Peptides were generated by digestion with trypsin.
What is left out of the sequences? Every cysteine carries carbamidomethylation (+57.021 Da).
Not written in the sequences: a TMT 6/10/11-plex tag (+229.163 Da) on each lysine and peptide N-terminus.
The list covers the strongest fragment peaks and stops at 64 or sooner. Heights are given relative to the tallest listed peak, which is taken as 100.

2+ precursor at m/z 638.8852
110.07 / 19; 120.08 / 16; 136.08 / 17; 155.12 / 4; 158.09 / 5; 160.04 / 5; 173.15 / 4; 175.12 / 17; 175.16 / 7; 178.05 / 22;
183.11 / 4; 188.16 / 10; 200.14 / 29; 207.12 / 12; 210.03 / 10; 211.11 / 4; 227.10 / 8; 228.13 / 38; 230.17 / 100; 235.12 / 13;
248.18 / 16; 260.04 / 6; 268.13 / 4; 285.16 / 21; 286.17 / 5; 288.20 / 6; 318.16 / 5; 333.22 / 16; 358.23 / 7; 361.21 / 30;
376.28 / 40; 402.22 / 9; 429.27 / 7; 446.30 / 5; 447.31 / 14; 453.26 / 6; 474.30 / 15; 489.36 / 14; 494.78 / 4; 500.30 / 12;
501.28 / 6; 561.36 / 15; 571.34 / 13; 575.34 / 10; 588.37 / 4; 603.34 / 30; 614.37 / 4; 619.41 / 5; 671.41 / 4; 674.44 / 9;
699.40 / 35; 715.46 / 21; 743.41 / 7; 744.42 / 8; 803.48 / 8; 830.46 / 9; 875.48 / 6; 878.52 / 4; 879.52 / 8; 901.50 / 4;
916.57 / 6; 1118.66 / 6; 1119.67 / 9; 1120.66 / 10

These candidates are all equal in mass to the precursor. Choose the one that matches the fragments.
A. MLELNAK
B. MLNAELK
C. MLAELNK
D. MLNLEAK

Pick A, MLELNAK. Counting the matched b and y ions gives 11 for A, 7 for B, 6 for C and 8 for D.

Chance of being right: 0.90
Assignments: intact tag (230.17) | a1 (333.22) | b1 (361.21) | y1 (376.28) | a2 (446.30) | y2 (447.31) | b2 (474.30) | y3 (561.36) | a3 (575.34) | b3 (603.34) | y4 (674.44) | y5 (803.48) | b5 (830.46) | b6 (901.50) | y6 (916.57)